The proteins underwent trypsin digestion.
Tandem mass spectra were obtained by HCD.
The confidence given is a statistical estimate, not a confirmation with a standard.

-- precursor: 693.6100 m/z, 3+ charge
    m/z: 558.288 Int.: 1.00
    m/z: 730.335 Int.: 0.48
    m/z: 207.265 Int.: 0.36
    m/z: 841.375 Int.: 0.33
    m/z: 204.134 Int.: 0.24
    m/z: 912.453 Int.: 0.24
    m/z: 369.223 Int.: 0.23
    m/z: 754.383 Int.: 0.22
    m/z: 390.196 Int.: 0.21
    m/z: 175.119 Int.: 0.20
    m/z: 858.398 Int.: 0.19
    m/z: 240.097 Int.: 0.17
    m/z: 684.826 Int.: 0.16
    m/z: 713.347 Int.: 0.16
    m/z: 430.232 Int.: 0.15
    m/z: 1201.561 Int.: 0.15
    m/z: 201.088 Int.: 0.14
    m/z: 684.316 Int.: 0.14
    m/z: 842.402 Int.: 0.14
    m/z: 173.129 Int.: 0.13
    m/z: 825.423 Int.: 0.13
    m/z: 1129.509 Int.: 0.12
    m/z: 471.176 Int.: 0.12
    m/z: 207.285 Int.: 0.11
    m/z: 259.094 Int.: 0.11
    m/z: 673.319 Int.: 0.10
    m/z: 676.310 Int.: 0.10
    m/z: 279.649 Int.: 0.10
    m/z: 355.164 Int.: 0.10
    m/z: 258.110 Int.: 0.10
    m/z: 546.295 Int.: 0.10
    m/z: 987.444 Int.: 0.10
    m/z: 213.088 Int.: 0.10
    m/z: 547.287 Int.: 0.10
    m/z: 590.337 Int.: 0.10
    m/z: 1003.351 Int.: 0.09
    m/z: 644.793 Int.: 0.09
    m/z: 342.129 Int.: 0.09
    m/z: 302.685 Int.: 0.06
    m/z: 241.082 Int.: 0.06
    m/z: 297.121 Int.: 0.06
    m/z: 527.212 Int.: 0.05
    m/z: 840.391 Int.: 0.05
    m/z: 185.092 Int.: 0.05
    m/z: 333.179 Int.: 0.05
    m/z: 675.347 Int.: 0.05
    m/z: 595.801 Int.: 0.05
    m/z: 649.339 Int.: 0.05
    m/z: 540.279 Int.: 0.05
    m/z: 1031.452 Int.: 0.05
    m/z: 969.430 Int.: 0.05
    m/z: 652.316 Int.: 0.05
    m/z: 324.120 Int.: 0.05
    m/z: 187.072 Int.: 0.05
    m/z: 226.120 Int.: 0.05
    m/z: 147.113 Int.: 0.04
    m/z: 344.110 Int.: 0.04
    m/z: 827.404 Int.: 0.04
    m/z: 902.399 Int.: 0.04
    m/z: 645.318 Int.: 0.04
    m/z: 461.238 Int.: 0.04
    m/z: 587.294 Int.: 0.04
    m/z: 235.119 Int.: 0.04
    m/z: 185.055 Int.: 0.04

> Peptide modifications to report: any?
None to report.

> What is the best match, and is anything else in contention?
ETEEQDSDSAEQGDPAGEGK
Assignment confidence: 99%

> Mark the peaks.
y1 147.113, y2 204.134, y3 333.179, y4 390.196, y5 461.238, y6 558.288, y6 2+ 279.649, y7 673.319, y8 730.335, y9 858.398, y10 987.444, y6-H2O 540.279, y9-H2O 840.391, y9-NH3 841.375, y10-H2O 969.430, b2-H2O 213.088, b3-H2O 342.129, b4-H2O 471.176, b9-H2O 1003.351, internal GE 187.072, internal AE 201.088, internal PAG 226.120, internal EQ-H2O 240.097, internal EE-H2O 241.082, internal EQ 258.110, internal EE 259.094, internal PAGE 355.164

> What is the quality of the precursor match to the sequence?
The error is -5.5 ppm relative to the theoretical m/z of 693.6138.

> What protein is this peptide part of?
Tripartite motif-containing protein 16 (TRIM16, O95361), residues 54 to 73.

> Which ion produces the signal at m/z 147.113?
You are looking at y1 at m/z 147.113, which corresponds to the last residue (K), charge 1+.